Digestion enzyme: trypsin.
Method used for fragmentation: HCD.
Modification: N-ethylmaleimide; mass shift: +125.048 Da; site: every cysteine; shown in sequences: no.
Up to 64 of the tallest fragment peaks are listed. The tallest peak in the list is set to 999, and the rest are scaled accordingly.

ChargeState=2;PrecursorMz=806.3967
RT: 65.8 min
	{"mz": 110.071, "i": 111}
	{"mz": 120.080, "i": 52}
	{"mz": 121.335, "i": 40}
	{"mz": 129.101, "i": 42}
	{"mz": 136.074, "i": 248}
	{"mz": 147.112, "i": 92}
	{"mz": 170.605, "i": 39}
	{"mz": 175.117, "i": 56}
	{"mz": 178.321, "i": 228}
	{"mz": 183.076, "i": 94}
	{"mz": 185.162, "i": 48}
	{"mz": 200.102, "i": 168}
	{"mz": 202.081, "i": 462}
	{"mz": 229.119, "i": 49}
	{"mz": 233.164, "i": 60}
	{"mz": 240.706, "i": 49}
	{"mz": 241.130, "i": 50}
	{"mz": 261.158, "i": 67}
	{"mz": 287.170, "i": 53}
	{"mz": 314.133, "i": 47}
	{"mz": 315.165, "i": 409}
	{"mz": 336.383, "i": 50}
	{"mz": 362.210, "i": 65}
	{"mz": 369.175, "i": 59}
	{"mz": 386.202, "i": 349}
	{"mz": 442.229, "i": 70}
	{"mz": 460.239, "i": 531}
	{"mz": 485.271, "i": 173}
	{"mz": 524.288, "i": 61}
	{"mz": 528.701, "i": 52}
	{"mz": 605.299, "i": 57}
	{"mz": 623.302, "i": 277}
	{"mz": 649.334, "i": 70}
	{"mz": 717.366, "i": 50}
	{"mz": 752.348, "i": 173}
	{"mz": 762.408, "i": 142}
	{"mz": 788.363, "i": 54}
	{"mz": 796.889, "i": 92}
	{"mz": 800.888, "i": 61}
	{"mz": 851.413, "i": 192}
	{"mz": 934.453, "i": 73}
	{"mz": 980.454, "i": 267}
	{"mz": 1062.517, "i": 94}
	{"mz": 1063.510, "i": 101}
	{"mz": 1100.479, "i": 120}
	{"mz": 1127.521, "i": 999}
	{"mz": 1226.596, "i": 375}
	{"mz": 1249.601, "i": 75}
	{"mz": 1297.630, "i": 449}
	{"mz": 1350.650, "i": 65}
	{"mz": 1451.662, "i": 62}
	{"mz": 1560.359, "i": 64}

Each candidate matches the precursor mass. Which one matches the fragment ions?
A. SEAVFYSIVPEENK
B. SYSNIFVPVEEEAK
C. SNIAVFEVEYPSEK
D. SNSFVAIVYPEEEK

It's C: SNIAVFEVEYPSEK. The b and y ions that match come to 2 for A, 1 for B, 14 for C and 2 for D.

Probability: 99%
Interpreted peaks:
ion	m/z
Imm-F	120.08
y1-H2O+	129.10
Imm-Y	136.07
y1+	147.11
b2+	202.08
int(EV)	229.12
a3+	287.17
int(PSE)	314.13
b3+	315.17
b4-NH3+	369.18
b4+	386.20
y4-H2O+	442.23
y4+	460.24
b5+	485.27
y5+	623.30
y6+	752.35
y7+	851.41
y8+	980.45
y9+	1127.52
y10+	1226.60
b11+	1249.60
y11+	1297.63